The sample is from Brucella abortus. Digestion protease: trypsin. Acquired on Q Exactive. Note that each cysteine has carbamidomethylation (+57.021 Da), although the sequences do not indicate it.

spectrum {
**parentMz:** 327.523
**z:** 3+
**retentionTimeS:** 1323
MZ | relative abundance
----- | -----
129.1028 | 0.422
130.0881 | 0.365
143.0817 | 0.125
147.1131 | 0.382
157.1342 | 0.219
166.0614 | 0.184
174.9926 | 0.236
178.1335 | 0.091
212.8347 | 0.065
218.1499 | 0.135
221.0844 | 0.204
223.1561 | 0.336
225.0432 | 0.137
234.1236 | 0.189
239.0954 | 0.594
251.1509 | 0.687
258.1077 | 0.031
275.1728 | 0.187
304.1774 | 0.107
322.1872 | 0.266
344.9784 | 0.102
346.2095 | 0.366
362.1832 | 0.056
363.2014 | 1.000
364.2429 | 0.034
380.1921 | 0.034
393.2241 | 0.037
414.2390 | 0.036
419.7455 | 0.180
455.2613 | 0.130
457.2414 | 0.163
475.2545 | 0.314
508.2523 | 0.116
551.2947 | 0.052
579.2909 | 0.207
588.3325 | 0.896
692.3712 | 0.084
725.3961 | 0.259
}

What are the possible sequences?
  AALHLEAGAK (99%)

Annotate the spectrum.
y1-18 (129.1028), y1-17 (130.0881), b2 (143.0817), y1 (147.1131), y2 (218.1499), internal LH-28 (223.1561), internal LH (251.1509), internal EAG (258.1077), y3 (275.1728), internal ALH (322.1872), y4 (346.2095), internal HLE-18 (362.1832), y7^2+ (363.2014), internal HLE (380.1921), b4 (393.2241), y8^2+ (419.7455), y9^2+ (455.2613), y5-18 (457.2414), y5 (475.2545), y6 (588.3325), y7 (725.3961)